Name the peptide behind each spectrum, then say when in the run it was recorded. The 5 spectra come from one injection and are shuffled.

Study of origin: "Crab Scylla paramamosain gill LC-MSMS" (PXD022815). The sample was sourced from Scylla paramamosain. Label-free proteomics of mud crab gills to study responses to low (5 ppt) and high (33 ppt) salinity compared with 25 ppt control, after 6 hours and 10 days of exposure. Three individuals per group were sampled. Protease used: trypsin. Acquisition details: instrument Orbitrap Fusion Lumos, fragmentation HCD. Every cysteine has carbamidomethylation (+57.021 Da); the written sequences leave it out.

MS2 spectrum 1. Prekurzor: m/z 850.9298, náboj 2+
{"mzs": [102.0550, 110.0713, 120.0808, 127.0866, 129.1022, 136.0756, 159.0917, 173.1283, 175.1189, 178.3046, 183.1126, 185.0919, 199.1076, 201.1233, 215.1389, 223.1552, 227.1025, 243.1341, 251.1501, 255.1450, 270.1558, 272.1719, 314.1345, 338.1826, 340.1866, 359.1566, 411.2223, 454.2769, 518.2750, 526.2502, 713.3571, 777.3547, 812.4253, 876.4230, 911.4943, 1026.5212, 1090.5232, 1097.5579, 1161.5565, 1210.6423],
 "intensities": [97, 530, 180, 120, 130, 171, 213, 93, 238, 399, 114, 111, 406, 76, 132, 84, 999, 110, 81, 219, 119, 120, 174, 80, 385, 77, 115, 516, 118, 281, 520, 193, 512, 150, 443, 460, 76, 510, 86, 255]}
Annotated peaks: 102.0550 = imm E, 173.1283 = a2, 175.1189 = y1, 183.1126 = b2-18, 201.1233 = b2, 255.1450 = y2-17, 272.1719 = y2, 454.2769 = y4-64, 518.2750 = y4, 713.3571 = y7-64, 777.3547 = y7, 812.4253 = y8-64, 876.4230 = y8, 911.4943 = y9-64, 1026.5212 = y10-64, 1090.5232 = y10, 1097.5579 = y11-64, 1161.5565 = y11, 1210.6423 = y12-64
Shortlist:
* LSPELADVVGSDVM[Oxidation]PR | almost certain
Recorded at 43.8 min

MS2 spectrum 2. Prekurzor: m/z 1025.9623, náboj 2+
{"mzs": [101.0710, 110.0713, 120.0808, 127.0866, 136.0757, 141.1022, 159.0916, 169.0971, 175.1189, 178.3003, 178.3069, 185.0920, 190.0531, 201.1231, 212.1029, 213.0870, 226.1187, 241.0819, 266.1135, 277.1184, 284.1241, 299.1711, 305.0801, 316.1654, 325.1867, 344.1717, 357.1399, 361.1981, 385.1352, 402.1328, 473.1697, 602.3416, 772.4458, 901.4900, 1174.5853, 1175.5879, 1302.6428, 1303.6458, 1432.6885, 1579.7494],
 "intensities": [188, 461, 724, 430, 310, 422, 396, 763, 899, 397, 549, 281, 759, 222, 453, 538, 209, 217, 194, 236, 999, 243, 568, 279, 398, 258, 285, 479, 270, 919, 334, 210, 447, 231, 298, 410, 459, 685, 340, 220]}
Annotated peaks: 101.0710 = imm Q, 120.0808 = imm F, 141.1022 = int(PA-28), 159.0916 = imm W, 169.0971 = int(PA), 175.1189 = y1, 185.0920 = int(DP-28), 190.0531 = b1, 213.0870 = int(DP), 241.0819 = b2-64, 277.1184 = int(FE), 284.1241 = int(DPA), 299.1711 = int(GLQ), 305.0801 = b2, 316.1654 = int(PAF), 344.1717 = y2-17, 361.1981 = y2, 402.1328 = b3, 473.1697 = b4, 602.3416 = y4, 772.4458 = y6, 901.4900 = y7, 1174.5853 = y10, 1175.5879 = y10+i, 1302.6428 = y12, 1303.6458 = y12+i
Shortlist:
* [Acetyl]-M[Oxidation]DPAFEGAGSEEGLQIWR | almost certain
Recorded at 58.1 min

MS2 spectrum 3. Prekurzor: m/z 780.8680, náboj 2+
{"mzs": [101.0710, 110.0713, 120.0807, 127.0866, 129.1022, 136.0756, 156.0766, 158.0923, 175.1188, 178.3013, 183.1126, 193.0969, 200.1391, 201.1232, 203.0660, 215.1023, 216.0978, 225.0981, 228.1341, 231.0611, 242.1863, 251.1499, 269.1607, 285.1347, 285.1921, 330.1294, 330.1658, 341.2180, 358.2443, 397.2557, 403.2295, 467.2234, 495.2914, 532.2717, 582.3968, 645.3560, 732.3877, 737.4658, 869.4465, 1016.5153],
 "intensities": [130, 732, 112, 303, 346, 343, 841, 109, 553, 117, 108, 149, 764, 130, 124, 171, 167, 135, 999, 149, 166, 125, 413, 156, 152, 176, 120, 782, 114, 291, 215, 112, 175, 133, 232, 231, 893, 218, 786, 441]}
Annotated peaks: 101.0710 = imm Q, 110.0713 = imm H, 120.0807 = imm F, 158.0923 = y1-17, 175.1188 = y1, 215.1023 = b2, 330.1294 = b3, 330.1658 = int(SLE), 403.2295 = y3, 467.2234 = int(HSLE), 532.2717 = y4, 645.3560 = y5, 732.3877 = y6, 869.4465 = y7, 1016.5153 = y8
Shortlist:
* VDDSQFHSLEVER | almost certain
Recorded at 25.4 min

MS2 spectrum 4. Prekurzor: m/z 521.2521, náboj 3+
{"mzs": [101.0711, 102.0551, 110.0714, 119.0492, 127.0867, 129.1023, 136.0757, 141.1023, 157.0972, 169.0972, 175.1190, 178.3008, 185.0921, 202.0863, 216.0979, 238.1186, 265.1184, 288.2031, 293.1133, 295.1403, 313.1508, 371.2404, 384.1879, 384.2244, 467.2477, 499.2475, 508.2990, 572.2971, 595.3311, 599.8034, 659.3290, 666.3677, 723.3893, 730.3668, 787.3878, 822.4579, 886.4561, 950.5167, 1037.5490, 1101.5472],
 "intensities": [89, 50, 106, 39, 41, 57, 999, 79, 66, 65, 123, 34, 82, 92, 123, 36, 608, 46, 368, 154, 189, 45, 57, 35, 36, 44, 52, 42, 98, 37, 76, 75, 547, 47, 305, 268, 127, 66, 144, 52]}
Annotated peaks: 101.0711 = imm Q, 102.0551 = imm E, 110.0714 = imm H, 129.1023 = int(VG-28), 136.0757 = imm Y, 141.1023 = int(AP-28), 157.0972 = int(VG), 169.0972 = int(AP), 175.1190 = y1, 185.0921 = int(PS), 216.0979 = int(SQ), 265.1184 = a2, 288.2031 = y2, 293.1133 = b2, 295.1403 = int(PSQ-18), 313.1508 = int(PSQ), 371.2404 = y3-64, 384.1879 = int(APSQ), 499.2475 = y9-17^2, 508.2990 = y4-64, 572.2971 = y4, 595.3311 = y5-64, 599.8034 = y11^2, 659.3290 = y5, 666.3677 = y6-64, 723.3893 = y7-64, 730.3668 = y6, 787.3878 = y7, 822.4579 = y8-64, 886.4561 = y8, 950.5167 = y9-64, 1037.5490 = y10-64, 1101.5472 = y10
Shortlist:
* YEAPSQVGASHM[Oxidation]LR | almost certain
Recorded at 15.8 min

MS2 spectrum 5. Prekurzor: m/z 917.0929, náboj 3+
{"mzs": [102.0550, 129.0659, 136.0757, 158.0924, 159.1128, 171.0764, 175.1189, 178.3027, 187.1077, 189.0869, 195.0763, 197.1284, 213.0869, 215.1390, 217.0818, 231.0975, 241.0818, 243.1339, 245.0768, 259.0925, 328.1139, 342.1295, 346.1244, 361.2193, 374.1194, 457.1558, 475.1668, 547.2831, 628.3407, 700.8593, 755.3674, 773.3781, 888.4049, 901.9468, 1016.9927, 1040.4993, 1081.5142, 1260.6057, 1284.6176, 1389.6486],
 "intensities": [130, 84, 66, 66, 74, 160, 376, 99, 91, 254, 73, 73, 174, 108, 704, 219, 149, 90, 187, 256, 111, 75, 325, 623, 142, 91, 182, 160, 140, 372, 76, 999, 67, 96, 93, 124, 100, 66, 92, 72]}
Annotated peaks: 102.0550 = imm E, 158.0924 = y1-17, 159.1128 = int(SV-28), 175.1189 = y1, 187.1077 = int(SV), 189.0869 = a2, 213.0869 = int(DP), 215.1390 = int(EI-28), 217.0818 = b2, 231.0975 = int(ET), 241.0818 = int(EE-18), 243.1339 = int(EI), 245.0768 = int(DE), 259.0925 = int(EE), 328.1139 = b3-18, 342.1295 = int(DPE), 346.1244 = b3, 361.2193 = y3, 374.1194 = int(DEE), 457.1558 = b4-18, 475.1668 = b4, 547.2831 = y5, 700.8593 = y13^2, 755.3674 = y7-18, 773.3781 = y7, 888.4049 = y8, 901.9468 = y17^2, 1016.9927 = y19^2, 1081.5142 = y20^2, 1284.6176 = y12-17
Shortlist:
* TDEEIETETSVDVGSLRDPEADSVR | almost certain
Recorded at 38.2 min